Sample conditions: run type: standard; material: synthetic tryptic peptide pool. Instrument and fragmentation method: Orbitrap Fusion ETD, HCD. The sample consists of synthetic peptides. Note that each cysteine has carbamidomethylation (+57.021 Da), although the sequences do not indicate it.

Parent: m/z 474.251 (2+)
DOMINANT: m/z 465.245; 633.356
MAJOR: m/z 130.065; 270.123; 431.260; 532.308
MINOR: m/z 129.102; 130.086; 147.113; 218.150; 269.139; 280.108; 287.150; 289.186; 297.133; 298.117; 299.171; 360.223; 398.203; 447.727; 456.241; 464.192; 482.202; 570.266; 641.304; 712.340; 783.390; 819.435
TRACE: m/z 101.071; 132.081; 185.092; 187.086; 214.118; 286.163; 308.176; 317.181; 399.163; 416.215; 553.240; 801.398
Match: QWTTAAAAK
Reliability: secure
Modified residues: none | Elemental formula: C42H66N12O13 | Cleavages seen: 8 of 8 | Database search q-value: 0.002 | Observed mass: 946.487 Da | Cleavage: one end was not made by the enzyme
Ions assigned: a1 101.071, y1-H2O 129.102, y1-NH3 130.086, y1 147.113, internal AAA 214.118, y2 218.150, a2 287.150, y3 289.186, b2-H2O 297.133, b2-NH3 298.117, y7-H2O++ 308.176, y7++ 317.181, y4 360.223, b3-NH3 399.163, y5 431.260, parent-H2O++ 465.245, y6 532.308, b5-H2O 570.266, y7 633.356, b6-H2O 641.304, b7-H2O 712.340, y8 819.435